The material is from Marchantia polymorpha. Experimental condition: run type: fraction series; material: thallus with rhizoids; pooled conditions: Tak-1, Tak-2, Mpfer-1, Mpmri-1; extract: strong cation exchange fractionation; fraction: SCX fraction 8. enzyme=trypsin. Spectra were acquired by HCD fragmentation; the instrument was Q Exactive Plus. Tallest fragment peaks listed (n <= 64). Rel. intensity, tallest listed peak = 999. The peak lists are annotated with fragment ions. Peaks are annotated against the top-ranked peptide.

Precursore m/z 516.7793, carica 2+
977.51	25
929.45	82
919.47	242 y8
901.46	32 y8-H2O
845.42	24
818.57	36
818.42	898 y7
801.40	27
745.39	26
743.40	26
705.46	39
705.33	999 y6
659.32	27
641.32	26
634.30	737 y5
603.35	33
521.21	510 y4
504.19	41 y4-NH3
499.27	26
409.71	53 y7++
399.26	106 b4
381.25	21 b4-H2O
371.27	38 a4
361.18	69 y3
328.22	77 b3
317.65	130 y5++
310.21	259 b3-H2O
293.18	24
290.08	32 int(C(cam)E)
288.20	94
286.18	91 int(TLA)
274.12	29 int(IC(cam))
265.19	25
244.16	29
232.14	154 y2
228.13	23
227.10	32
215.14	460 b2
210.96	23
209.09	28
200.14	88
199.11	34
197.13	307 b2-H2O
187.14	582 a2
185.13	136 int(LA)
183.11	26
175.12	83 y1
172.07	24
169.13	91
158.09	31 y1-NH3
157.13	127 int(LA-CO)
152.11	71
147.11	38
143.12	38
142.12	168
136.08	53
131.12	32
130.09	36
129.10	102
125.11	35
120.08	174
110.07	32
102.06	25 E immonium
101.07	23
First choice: LTLAIC(cam)EGR - 0.99
Modifications: carbamidomethylation on C6 | Formula: C43H77N13O14S | Mass error: +0.7 ppm | Matched intensity: 78% | Cleavages seen: 8 of 8 | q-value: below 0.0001 | Protein's organism: Marchantia polymorpha | Measured neutral mass: 1031.544 Da | Residues whose order the peaks leave open: none